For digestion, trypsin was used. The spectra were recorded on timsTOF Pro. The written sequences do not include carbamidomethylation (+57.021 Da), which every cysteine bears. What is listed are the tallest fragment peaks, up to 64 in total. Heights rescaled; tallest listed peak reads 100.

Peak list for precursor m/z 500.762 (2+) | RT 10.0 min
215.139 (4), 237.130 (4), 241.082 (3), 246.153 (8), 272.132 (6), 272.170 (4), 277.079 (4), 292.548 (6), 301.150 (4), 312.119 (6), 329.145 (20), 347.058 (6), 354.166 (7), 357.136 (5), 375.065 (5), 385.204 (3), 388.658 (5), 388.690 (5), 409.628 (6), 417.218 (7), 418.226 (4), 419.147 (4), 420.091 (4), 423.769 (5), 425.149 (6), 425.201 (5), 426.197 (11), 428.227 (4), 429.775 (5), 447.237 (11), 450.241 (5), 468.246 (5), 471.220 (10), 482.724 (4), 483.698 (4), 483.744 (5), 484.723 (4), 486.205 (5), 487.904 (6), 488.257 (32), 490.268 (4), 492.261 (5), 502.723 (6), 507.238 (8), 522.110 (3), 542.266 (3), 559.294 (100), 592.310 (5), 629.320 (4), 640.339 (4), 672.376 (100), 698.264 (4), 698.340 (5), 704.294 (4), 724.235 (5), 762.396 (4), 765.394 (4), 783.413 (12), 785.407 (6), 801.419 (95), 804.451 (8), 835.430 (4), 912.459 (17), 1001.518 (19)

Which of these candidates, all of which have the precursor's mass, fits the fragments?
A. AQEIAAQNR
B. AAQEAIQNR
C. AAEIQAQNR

Candidate A. How many b and y ions match? 6 for A, 2 for B and 3 for C.

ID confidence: very strong
Labelled peaks: y5 (559.294); y6 (672.376); y7 (801.419); y4 (488.257); b3 (329.145); y8-NH3 (912.459); y7-H2O (783.413); y3 (417.218); b3-NH3 (312.119); y2-NH3 (272.132); b4-NH3 (425.201); a3 (301.150); EIAA internal (385.204); y5-NH3 (542.266)